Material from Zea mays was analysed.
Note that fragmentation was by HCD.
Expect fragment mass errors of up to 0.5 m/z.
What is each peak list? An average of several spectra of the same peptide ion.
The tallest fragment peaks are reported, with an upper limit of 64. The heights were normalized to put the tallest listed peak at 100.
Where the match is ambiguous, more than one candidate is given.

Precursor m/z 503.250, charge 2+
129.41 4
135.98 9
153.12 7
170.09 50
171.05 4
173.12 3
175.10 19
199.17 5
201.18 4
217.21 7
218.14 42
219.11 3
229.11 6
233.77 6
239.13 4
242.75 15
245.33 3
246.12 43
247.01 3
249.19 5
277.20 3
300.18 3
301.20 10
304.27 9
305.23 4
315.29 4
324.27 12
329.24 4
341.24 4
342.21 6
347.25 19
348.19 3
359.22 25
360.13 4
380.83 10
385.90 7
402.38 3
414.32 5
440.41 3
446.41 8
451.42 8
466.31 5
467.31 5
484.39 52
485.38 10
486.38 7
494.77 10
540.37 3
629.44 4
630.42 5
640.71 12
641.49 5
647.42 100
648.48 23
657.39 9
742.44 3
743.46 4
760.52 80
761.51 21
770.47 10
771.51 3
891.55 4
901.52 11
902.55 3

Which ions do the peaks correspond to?
175.10 [y1], 347.25 [y3], 484.39 [y4], 242.75 [y4++], 647.42 [y5], 324.27 [y5++], 760.52 [y6], 891.55 [y7], 446.41 [y7++], 359.22 [b3], 329.24 [y3-H2O], 466.31 [y4-H2O], 467.31 [y4-NH3], 629.44 [y5-H2O], 630.42 [y5-NH3], 341.24 [b3-H2O], 342.21 [b3-NH3], 218.14 [a2], 246.12 [y2 or b2], 380.83 [y6++ or b6++], 135.98 [immonium Y], 360.13 [b3 iso1], 485.38 [y4 iso1], 648.48 [y5 iso1], 761.51 [y6 iso1]

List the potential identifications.
NMLYHTAR
Probability: 99%

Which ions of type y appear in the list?
y1, y3, y4, y5, y6 and y7.

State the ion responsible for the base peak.
The ion y5 accounts for m/z 647.42: the last 5 residues (YHTAR), charge 1+.

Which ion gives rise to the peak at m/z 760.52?
m/z: 760.52 | Ion: y6 | Description: the last 6 residues (LYHTAR), charge 1+

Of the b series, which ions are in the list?
b3.